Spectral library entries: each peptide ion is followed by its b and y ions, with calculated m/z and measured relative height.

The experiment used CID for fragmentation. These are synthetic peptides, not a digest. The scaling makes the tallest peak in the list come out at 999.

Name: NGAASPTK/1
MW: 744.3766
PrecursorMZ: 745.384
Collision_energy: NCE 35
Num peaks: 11
243.109 154 b(3)
248.160 77 y(2)
314.146 50 b(4)
345.213 999 y(3)
401.178 94 b(5)
432.245 481 y(4)
498.231 76 b(6)
503.282 280 y(5)
574.320 153 y(6)
599.278 257 b(7)
631.341 184 y(7)

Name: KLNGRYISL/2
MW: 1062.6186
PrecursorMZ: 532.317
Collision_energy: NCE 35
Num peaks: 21
207.129 2 b(4)++
219.134 119 y(2)
242.186 46 b(2)
285.180 12 b(5)++
332.218 5 y(3)
356.229 30 b(3)
366.711 20 b(6)++
411.727 9 y(7)++
413.251 5 b(4)
423.253 374 b(7)++
466.769 999 b(8)++
468.269 44 y(8)++
495.281 14 y(4)
569.352 39 b(5)
651.382 15 y(5)
708.404 184 y(6)
732.415 34 b(6)
822.447 821 y(7)
845.499 153 b(7)
932.531 155 b(8)
935.531 642 y(8)

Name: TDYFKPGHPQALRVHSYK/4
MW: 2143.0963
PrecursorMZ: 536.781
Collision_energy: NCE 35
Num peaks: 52
199.108 8 y(3)++
211.783 4 y(5)+++
217.082 77 b(2)
267.637 1 y(4)++
301.512 3 y(7)+++
310.176 8 y(2)
316.152 2 b(8)+++
317.171 5 y(5)++
325.191 2 y(8)+++
328.158 4 b(5)++
348.503 2 b(9)+++
367.877 8 y(9)+++
376.684 1 b(6)++
380.145 59 b(3)
391.189 5 b(10)+++
397.208 17 y(3)
400.228 687 y(10)+++
405.195 5 b(7)++
451.764 43 y(7)++
452.563 7 b(12)+++
464.921 38 y(12)+++
473.725 59 b(8)++
487.283 69 y(8)++
497.272 218 y(13)+++
504.597 36 b(13)+++
527.214 76 b(4)
539.971 43 y(14)+++
551.312 28 y(9)++
583.306 55 b(15)+++
586.280 17 b(10)++
588.993 308 y(15)+++
599.838 428 y(10)++
612.316 48 b(16)+++
621.799 15 b(11)++
633.336 11 y(5)
643.348 999 y(16)+++
655.309 24 b(5)
666.671 85 b(17)+++
668.368 26 y(11)++
696.878 38 y(12)++
745.405 474 y(13)++
752.361 2 b(6)
756.391 12 b(13)++
789.437 4 y(6)
874.455 11 b(15)++
882.986 10 y(15)++
902.521 34 y(7)
917.971 3 b(16)++
946.442 112 b(8)
973.558 3 y(8)
1198.669 2 y(10)
1335.728 2 y(11)

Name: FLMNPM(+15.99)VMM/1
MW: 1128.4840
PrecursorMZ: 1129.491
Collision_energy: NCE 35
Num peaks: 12
380.167 4 y(3)
392.200 12 b(3)
506.243 24 b(4)
527.203 32 y(4)
603.296 16 b(5)
624.255 684 y(5)
738.298 160 y(6)
750.331 85 b(6)
849.400 898 b(7)
869.339 149 y(7)
980.440 999 b(8)
982.423 17 y(8)

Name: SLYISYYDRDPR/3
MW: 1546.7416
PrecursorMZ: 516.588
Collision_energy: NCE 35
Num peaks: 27
175.119 12 y(1)
194.103 1 y(3)++
201.123 81 b(2)
272.154 265 y(4)++
272.172 265 y(2)
329.667 2 y(5)++
364.187 54 b(3)
387.199 4 y(3)
411.199 4 y(6)++
477.271 40 b(4)
492.730 18 y(7)++
536.246 77 y(8)++
543.300 5 y(4)
564.303 13 b(5)
581.282 7 b(9)++
592.788 109 y(9)++
638.796 278 b(10)++
658.327 3 y(5)
674.320 999 y(10)++
687.322 3 b(11)++
727.366 5 b(6)
730.862 6 y(11)++
821.390 1 y(6)
890.429 2 b(7)
1005.456 1 b(8)
1161.557 1 b(9)
1276.584 1 b(10)